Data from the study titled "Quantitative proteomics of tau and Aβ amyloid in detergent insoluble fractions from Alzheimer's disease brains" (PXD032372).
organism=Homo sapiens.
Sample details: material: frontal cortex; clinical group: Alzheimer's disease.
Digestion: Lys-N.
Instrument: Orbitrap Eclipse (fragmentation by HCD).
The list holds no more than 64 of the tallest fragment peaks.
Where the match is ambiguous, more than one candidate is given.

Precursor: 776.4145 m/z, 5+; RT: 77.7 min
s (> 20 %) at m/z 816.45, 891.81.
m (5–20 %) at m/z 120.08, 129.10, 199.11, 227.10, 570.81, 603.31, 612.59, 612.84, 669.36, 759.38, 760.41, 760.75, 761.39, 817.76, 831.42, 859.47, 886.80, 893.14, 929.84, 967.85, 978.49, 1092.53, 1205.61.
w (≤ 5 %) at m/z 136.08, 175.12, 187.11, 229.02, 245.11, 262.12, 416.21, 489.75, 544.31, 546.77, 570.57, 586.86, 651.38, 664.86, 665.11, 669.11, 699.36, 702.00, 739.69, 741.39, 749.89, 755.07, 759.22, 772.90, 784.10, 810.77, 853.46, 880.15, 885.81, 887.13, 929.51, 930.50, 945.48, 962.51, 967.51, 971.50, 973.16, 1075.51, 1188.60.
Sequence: KSQSLTN(+0.98)AFNLPEPAPPRPSLSQDEVKAETIRSLR
ID confidence: 0.75
Measured neutral mass: 3877.036 Da
Identified fragments:
120.08,imm. F
175.12,y1
199.11,b2-NH3
227.10,int(PE)
262.12,int(FN)
416.21,b8++
489.75,b9++
544.31,b5
546.77,b10++
586.86,y10++
603.31,b11++
651.38,y11++
760.41,y20+++
784.10,y21+++
831.42,b8
859.47,y23+++
891.81,y24+++
929.51,y25+++
929.84,y25+++ M+1
967.51,y26+++
967.85,y26+++ M+1
978.49,b9
1075.51,b10-NH3
1092.53,b10
1188.60,b11-NH3
1205.61,b11